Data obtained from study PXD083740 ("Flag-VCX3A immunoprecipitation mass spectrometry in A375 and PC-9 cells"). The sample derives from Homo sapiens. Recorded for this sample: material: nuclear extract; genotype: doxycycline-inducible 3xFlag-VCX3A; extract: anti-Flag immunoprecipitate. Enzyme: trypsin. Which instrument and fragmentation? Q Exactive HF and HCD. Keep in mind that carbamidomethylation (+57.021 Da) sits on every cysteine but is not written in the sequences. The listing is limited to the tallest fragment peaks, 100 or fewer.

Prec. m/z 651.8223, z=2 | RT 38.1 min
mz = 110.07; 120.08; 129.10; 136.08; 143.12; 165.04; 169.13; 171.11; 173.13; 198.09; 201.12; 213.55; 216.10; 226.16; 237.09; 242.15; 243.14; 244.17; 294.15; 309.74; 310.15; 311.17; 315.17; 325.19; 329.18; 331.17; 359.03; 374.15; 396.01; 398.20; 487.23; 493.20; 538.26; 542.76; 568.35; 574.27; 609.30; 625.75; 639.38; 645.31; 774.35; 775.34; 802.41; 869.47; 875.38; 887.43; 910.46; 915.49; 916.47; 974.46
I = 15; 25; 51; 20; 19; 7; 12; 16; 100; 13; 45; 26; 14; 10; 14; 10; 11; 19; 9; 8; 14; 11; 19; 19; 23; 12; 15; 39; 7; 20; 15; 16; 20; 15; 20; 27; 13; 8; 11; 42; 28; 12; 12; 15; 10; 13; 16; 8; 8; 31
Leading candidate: SLQSLEASLHAM(ox)
Confidence: very strong, 99%
Error: +1.1 ppm; Intensity explained: 52%; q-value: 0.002; Protein: Structural maintenance of chromosomes protein 3 (SMC3, Q9UQE7); Organism: Homo sapiens; Precursor neutral mass: 1301.630 Da; Specificity: one end was not made by the enzyme; Order taken from the database: S1-L2, A11-M12
Fragment annotation: immonium H (110.07) | a2 (173.13) | int QS-H2O (198.09) | b2 (201.12) | int QS (216.10) | y2 (237.09) | int LQ (242.15) | y3-CH4SO (310.15) | b3-H2O (311.17) | b3 (329.18) | y3 (374.15) | b4-H2O (398.20) | y4 (487.23) | y10-H2O^2 (542.76) | y5 (574.27) | y6 (645.31) | y7 (774.35) | y8 (887.43) | y9-CH4SO (910.46) | y9 (974.46)